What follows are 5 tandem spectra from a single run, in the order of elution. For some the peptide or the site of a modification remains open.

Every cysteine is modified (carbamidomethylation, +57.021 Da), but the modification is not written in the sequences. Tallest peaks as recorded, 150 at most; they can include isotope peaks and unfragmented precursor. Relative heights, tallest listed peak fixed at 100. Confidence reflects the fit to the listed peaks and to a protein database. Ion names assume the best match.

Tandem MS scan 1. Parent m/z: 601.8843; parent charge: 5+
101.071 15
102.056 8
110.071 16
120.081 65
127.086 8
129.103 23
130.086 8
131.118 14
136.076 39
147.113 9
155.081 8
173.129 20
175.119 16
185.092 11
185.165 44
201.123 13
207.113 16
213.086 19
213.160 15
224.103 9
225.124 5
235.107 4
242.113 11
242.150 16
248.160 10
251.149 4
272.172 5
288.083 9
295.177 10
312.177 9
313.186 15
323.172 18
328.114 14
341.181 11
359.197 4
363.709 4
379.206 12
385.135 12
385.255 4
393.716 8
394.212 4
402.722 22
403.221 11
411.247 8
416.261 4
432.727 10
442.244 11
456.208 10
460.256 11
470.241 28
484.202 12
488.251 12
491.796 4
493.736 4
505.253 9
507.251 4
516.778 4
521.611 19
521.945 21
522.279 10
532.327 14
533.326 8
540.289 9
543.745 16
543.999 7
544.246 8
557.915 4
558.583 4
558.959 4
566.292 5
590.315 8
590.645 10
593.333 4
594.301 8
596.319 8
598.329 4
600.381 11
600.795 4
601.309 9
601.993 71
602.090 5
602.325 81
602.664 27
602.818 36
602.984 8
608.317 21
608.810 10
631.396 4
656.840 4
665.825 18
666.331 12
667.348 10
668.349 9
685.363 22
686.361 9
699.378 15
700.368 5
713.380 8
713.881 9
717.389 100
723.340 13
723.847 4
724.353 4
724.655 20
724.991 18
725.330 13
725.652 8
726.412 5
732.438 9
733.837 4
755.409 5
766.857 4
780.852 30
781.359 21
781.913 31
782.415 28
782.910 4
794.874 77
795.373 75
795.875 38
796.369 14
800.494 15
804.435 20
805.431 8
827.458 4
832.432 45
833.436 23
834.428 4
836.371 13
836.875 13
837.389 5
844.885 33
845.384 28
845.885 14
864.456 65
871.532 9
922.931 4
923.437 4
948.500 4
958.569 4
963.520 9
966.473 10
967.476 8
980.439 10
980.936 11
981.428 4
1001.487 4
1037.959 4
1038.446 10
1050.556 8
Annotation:
* 101.071 = immonium Q
* 102.056 = immonium E
* 110.071 = immonium H
* 120.081 = immonium F
* 136.076 = immonium Y
* 175.119 = y1
* 288.083 = internal DDG
* 312.177 = y2
* 328.114 = internal PDD
* 385.135 = internal PDDG
* 411.247 = y3
* 484.202 = internal PDDGV
* 522.279 = y4-H2O
* 540.289 = y4
* 598.329 = b6
* 608.317 = y9^2
* 665.825 = y10^2
* 666.331 = y10^2 13C
* 667.348 = b7-H2O
* 668.349 = b7-H2O 13C
* 685.363 = b7
* 686.361 = b7 13C
* 723.340 = y11^2
* 723.847 = y11^2 13C
* 724.353 = y11^2 13C2
* 724.655 = y18^3
* 724.991 = y18^3 13C
* 725.330 = y18^3 13C2
* 780.852 = y12^2
* 781.359 = y12^2 13C
* 804.435 = a8
* 832.432 = b8
* 833.436 = b8 13C
* 836.371 = y13-NH3^2
* 836.875 = y13-NH3^2 13C
* 844.885 = y13^2
* 845.384 = y13^2 13C
* 845.885 = y13^2 13C2
* 922.931 = y15^2
* 923.437 = y15^2 13C
* 980.439 = y16^2
* 980.936 = y16^2 13C
* 1037.959 = y17^2
ID: AALRGESFPDDGVQDDDDRLYQEVHR with an M+2 precursor
Confidence: 99%
Share of listed intensity explained: 31%
Taxon: Macaca mulatta

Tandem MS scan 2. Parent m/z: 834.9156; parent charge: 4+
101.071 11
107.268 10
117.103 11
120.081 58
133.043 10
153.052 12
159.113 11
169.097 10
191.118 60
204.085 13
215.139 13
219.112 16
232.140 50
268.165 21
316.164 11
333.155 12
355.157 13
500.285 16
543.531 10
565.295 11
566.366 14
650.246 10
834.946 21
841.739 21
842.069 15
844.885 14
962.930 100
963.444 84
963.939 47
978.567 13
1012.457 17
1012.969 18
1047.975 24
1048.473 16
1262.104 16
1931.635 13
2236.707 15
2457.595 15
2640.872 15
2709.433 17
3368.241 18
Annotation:
* 101.071 = immonium Q
* 120.081 = immonium F
* 133.043 = immonium C(cam)
* 159.113 = a2
* 169.097 = b2-H2O
* 191.118 = internal AF-CO
* 219.112 = internal AF
* 232.140 = y2
* 268.165 = b3-H2O
* 316.164 = internal PAF
* 355.157 = internal QEP
* 500.285 = internal PAFLA
* 841.739 = y22^3
* 842.069 = y22^3 13C
* 962.930 = y16^2
* 1012.457 = y17^2
* 1047.975 = y18^2
* 1048.473 = y18^2 13C
* 1262.104 = y22^2
ID: VSVQLEASPAFLAVPVEKEQEPHCICAN[Deamidated]GR
Confidence: 60%

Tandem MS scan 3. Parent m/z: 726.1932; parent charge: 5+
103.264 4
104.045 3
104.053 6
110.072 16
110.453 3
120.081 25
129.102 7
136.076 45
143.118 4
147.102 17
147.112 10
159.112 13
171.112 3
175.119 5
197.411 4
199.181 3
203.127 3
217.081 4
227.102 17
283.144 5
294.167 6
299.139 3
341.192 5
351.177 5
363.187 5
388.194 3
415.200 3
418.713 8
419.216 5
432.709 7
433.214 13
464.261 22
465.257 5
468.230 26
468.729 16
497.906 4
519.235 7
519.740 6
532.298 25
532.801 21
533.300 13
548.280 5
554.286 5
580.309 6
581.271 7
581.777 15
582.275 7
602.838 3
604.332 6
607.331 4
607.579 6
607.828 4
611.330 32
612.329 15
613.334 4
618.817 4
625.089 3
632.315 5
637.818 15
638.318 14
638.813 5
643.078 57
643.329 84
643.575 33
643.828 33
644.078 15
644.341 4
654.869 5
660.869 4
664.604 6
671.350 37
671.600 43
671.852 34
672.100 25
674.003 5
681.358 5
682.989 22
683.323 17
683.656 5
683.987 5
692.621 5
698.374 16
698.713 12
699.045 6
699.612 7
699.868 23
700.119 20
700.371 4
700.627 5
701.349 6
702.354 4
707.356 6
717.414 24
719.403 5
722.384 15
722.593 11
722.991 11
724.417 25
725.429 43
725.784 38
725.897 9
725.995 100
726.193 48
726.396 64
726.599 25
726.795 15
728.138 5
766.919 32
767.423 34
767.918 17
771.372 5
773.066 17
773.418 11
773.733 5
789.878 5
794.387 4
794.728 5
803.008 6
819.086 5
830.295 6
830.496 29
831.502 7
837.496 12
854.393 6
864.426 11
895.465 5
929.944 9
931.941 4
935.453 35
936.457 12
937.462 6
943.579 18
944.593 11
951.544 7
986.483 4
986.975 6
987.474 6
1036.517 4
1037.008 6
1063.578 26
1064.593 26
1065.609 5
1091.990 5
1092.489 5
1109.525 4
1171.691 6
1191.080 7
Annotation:
* 110.072 = immonium H
* 129.102 = y1-H2O
* 136.076 = immonium Y
* 147.112 = y1
* 341.192 = internal SRP
* 363.187 = y3
* 548.280 = b4
* 604.332 = y5
* 654.869 = y11^2
* 660.869 = b11^2
* 698.374 = y18^3
* 698.713 = y18^3 13C
* 699.045 = y18^3 13C2
* 717.414 = y6
* 722.384 = parent-NH3^5
* 766.919 = b13^2
* 767.423 = b13^2 13C
* 767.918 = b13^2 13C2
* 773.066 = b20^3
* 830.496 = y7
* 831.502 = y7 13C
* 943.579 = y8
* 1036.517 = b18-NH3^2
* 1171.691 = y10
ID: RLYDVLRAVPHPDSRPDTIDHDLLLLQLSEK with an M+2 precursor
Confidence: 90%
Share of listed intensity explained: 17%
Taxon: Macaca mulatta

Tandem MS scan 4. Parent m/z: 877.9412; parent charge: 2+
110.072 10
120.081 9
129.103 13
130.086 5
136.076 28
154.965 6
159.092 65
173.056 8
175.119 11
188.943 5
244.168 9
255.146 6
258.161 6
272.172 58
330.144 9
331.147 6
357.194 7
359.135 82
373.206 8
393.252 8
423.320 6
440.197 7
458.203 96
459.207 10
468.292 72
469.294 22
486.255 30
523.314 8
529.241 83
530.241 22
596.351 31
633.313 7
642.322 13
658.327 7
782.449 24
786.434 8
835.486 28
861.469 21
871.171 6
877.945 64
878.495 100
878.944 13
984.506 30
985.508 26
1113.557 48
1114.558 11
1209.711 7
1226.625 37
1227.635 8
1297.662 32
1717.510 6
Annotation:
* 159.092 = immonium W
* 173.056 = b1
* 175.119 = y1
* 255.146 = y2-NH3
* 272.172 = y2
* 357.194 = internal WVA
* 359.135 = b2
* 440.197 = b3-H2O
* 458.203 = b3
* 459.207 = b3 13C
* 468.292 = y4
* 469.294 = y4 13C
* 529.241 = b4
* 530.241 = b4 13C
* 596.351 = y5
* 642.322 = b5
* 782.449 = y7
* 984.506 = y9
* 985.508 = y9 13C
* 1113.557 = y10
* 1114.558 = y10 13C
* 1226.625 = y11
* 1227.635 = y11 13C
* 1297.662 = y12
ID: [Carbamyl]-EWVAIESDSVQPVPR
Confidence: 90%
Share of listed intensity explained: 65%

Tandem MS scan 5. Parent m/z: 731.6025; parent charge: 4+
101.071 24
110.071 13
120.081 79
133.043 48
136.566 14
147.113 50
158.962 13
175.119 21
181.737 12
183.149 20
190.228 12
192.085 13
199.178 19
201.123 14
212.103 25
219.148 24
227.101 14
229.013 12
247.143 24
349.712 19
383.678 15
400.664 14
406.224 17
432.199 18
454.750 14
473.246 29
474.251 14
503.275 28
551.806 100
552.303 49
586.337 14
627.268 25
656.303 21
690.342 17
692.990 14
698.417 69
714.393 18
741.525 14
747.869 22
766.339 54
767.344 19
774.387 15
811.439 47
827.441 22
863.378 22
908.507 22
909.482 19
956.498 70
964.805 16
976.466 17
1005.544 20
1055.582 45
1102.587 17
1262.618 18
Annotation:
* 101.071 = immonium Q
* 133.043 = immonium C(cam)
* 175.119 = y1
* 406.224 = y7^2
* 454.750 = y8^2
* 473.246 = y4
* 474.251 = y4 13C
* 503.275 = y9^2
* 551.806 = y10^2
* 552.303 = y10^2 13C
* 586.337 = y5
* 627.268 = b5
* 714.393 = y6
* 811.439 = y7
* 908.507 = y8
* 1005.544 = y9
* 1102.587 = y10
* 1262.618 = y11
ID: WDPEVTCSMAQIQLCPPPPQIPNSR with an M+2 precursor
Confidence: 90%
Share of listed intensity explained: 37%
Taxon: Macaca mulatta

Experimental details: The sample derives from Macaca mulatta. Conditions of this sample: material: cerebrospinal fluid. Protein cleavage by trypsin. Fragmentation by HCD; spectra measured on Q Exactive.